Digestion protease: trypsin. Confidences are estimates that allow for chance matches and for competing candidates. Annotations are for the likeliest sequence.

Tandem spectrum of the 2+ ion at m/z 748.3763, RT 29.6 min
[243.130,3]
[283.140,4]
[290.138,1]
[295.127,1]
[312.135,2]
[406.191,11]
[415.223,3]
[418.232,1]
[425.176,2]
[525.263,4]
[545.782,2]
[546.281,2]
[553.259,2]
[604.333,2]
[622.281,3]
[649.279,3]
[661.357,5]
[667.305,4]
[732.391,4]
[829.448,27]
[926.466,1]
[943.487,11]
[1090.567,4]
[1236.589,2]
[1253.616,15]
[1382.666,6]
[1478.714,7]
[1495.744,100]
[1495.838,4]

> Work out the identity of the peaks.
243.130: b2, 283.140: internal-NPA, 290.138: y2, 406.191: b3, 415.223: y8^2, 418.232: y3, 425.176: internal-YFN, 525.263: a4, 545.782: y10^2, 553.259: b4, 604.333: y5, 661.357: y6, 667.305: b5, 732.391: y7, 829.448: y8, 926.466: y9-NH3, 943.487: y9, 1090.567: y10, 1236.589: y11-NH3, 1253.616: y11, 1382.666: y12, 1495.744: parent

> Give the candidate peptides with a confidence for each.
- LEYFNPAGSVKDR, 99%

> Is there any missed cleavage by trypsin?
missed=1; after K11.

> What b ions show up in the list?
b2, b3, b4 and b5.